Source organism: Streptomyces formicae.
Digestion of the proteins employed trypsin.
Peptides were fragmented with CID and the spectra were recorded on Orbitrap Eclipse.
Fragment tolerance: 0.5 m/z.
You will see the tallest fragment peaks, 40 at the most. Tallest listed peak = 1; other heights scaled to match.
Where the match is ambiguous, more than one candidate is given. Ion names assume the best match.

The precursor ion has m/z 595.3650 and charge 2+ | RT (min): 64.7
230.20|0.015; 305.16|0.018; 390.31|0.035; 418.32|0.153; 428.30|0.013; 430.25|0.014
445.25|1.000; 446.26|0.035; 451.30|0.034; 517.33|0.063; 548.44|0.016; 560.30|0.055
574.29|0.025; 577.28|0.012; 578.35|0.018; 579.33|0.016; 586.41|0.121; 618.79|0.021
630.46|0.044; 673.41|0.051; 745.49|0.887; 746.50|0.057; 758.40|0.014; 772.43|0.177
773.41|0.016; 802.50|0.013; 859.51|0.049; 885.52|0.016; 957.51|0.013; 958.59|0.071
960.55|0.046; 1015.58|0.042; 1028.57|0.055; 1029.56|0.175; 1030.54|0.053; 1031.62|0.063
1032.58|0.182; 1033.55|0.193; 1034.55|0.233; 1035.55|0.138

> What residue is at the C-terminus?
It is arginine (R).

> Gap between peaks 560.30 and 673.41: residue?
The gap amounts to 113.11; the matching residue is leucine or isoleucine (L/I) at residue mass 113.08.

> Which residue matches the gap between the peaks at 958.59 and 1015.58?
The match is glycine (G): gap 56.99, residue mass 57.02.

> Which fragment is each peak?
445.25,y5
745.49,b4
772.43,y8
418.32,b1
586.41,precursor-H2O²⁺
958.59,b7
517.33,b2
746.50,b4 iso1
560.30,y6
673.41,y7
859.51,b6
630.46,b3
1015.58,b8
446.26,y5 iso1
390.31,a1
773.41,y8 iso1
802.50,b5

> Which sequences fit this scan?
* [TMTpro]-IVLDGGVGR | 99%

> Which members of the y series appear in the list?
y5, y6, y7 and y8.

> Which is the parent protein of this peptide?
Pyruvate oxidase [ubiquinone, cytochrome] (KY5_6387, A0A291QIY2), residues 557 to 565.

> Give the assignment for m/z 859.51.
m/z 859.51: b6, the first 6 residues (IVLDGG), charge 1+.